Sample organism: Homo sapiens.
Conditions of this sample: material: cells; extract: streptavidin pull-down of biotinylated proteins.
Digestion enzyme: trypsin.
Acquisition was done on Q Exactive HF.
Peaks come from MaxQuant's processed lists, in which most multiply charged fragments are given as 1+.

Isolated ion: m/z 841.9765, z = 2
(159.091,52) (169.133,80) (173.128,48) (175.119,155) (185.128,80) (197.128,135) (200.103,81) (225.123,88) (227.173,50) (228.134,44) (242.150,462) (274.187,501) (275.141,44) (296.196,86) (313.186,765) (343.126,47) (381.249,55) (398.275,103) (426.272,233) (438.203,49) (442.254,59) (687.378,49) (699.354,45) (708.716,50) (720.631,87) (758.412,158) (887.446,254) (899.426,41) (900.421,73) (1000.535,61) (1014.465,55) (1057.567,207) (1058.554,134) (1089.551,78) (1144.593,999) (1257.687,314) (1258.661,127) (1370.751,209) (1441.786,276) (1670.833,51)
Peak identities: 175.12 (y1), 185.13 (int. AL), 200.10 (int. QA), 225.12 (b2-NH3), 227.17 (int. LI), 242.15 (b2), 274.19 (y2), 313.19 (b3), 398.28 (a4), 426.27 (b4), 687.38 (y6), 758.41 (y7), 887.45 (y8), 1000.54 (y9), 1057.57 (y10), 1144.59 (y11), 1257.69 (y12), 1370.75 (y13), 1441.79 (y14)
Leading candidate: IQALISGIEAQLGDVR
Match probability: 99%
Modifications: none | Calculated mass: 1681.9363 Da | Error: +1.3 ppm | Protein match: Keratin, type I cytoskeletal 19 (KRT19, P08727) | Organism: Homo sapiens | Measured neutral mass: 1681.938 Da | Peptide ends: one end was not made by the enzyme | Residues whose order the peaks leave open: I1-Q2, Q11-D14